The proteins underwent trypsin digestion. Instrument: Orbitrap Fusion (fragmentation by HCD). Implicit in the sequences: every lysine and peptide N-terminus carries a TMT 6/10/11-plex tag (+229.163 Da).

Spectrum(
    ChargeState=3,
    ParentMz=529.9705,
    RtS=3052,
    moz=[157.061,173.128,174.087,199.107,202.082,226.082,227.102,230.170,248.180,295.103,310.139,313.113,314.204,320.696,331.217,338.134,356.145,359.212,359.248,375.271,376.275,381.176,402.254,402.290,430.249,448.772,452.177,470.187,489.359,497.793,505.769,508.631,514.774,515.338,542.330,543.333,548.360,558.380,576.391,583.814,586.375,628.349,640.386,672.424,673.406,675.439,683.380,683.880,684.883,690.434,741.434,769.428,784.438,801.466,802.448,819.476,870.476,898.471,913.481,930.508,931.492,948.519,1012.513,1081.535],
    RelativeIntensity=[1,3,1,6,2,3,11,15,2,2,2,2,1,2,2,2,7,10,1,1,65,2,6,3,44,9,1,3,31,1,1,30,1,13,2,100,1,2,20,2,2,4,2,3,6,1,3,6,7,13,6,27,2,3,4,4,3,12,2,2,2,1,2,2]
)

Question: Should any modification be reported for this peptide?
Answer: No, nothing to report.

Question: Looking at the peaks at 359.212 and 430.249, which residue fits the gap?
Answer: Gap of 71.037 observed, consistent with residue mass 71.037 for alanine (A).

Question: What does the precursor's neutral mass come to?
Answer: Using (m/z − 1.00728) × 3, the mass is 1586.890 Da.

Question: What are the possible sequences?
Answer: EALPEENSLK [firm]

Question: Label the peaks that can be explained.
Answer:
ion	m/z
y1	376.28
y2	489.36
y3	576.39
y4	690.43
y5	819.48
y6	948.52
b1	359.21
b2	430.25
b3	543.33
b4	640.39
b5	769.43
b6	898.47
b7	1012.51
y1-NH3	359.25
y3-H2O	558.38
y4-H2O	672.42
y4-NH3	673.41
y5-H2O	801.47
y5-NH3	802.45
y6-H2O	930.51
y6-NH3	931.49
y7-NH3(2+)	514.77
b8-H2O	1081.54
a1	331.22
a2	402.25
a3	515.34
a5	741.43
a6	870.48
NS-CO internal	174.09
PE-CO internal	199.11
NS internal	202.08
PE internal	227.10
PEE-H2O internal	338.13
PEE internal	356.15
PEEN internal	470.19
intact tag	230.17